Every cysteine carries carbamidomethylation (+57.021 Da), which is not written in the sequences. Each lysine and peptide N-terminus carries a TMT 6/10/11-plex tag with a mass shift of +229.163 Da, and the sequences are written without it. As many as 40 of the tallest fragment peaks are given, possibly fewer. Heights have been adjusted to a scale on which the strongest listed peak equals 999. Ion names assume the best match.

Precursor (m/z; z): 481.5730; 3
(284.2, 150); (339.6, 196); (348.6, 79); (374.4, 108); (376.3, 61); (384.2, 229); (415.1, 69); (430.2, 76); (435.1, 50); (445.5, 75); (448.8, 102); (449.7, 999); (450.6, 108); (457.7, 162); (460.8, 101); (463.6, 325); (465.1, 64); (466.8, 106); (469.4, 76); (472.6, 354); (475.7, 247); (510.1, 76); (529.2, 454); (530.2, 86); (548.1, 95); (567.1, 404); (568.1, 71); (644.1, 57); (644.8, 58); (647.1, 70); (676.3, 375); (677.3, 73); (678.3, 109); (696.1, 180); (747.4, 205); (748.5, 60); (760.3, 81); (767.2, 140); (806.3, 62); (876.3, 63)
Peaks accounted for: y4 (510.1) | y5 +G (567.1) | y5 2+ (284.2) | y6 +E (696.1) | y6 2+ (348.6) | y7 +A (767.2) | y7 2+ (384.2) | y8 2+ +F (457.7) | b2 +VT (430.2) | b3 +V (529.2) | b4 +F (676.3) | b5 +A (747.4) | b5 2+ (374.4) | b6 +E (876.3) | y6-H2O 2+ (339.6) | y8-H2O 2+ (448.8) | parent-H2O 3+ (475.7) | b3 M+1 (530.2) | y5 M+1 (568.1) | b4 M+1 (677.3) | b5 M+1 (748.5)
Match: VTVFAEGCHGH (99%)
Molecular formula: C60[13C]4H96N17[15N]O18S; Theoretical neutral mass: 1441.6975 Da; Mass error: -0.2 ppm; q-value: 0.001; Protein: Electron transfer flavoprotein-ubiquinone oxidoreductase, mitochondrial (Etfdh, Q921G7); Location: 240-250; Neutral mass: 1441.697 Da; Order not shown by the fragments: V1-T2, C8-H11

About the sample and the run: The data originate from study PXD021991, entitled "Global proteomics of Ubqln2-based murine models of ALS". Species in the dataset: Homo sapiens and Mus musculus. The sample: material: hippocampus; tmt channels: Ubqln2 knockout and wild type littermates mixed; method: TMT10-plex SPS-MS3, Orbitrap Fusion; fraction: 6. Digested with trypsin. The data were collected using CID fragmentation. Low-resolution MS/MS; allow 0.5 m/z on fragment masses.